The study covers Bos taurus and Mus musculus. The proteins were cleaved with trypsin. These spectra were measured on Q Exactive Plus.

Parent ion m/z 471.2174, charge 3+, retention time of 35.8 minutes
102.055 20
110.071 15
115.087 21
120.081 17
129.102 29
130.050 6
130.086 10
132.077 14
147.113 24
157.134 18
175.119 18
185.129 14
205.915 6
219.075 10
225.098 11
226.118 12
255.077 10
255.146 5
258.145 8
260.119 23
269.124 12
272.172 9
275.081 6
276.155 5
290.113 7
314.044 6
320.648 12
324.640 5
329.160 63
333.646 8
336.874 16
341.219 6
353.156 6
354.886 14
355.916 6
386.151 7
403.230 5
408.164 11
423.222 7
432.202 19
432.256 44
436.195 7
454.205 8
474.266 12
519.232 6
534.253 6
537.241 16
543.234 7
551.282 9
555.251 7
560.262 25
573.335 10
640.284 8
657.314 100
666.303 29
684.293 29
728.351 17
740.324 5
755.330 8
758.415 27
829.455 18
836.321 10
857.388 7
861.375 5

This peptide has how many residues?
Residue count: 12.

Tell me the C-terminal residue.
Arginine, symbol R.

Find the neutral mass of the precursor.
It is 1410.630 Da, since (m/z − 1.00728) × 3 gives that value.

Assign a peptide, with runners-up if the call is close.
HSQTTEAPQC[+57.0215]PR
Assignment confidence: 0.99

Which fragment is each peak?
175.119 y1, 272.172 y2, 432.202 y3, 560.262 y4, 657.314 y5, 329.160 y5^2, 728.351 y6, 857.388 y7, 225.098 b2, 353.156 b3, 454.205 b4, 555.251 b5, 684.293 b6, 755.330 b7, 255.146 y2-17, 543.234 y4-17, 640.284 y5-17, 320.648 y5-17^2, 436.195 b4-18, 537.241 b5-18, 269.124 b5-18^2, 333.646 b6-18^2, 226.118 PQ internal, 386.151 PQC[+57.0215] internal, 102.055 immonium E, 110.071 immonium H

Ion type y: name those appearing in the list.
y1, y2, y3, y4, y5, y6 and y7.

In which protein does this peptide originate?
Collagen IV NC1 domain-containing protein (Col4a5, Q8BNS7, Mus musculus), residues 581 to 592.

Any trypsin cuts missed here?
None present.

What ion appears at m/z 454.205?
m/z: 454.205 | Ion: b4 | Description: the first 4 residues (HSQT), charge 1+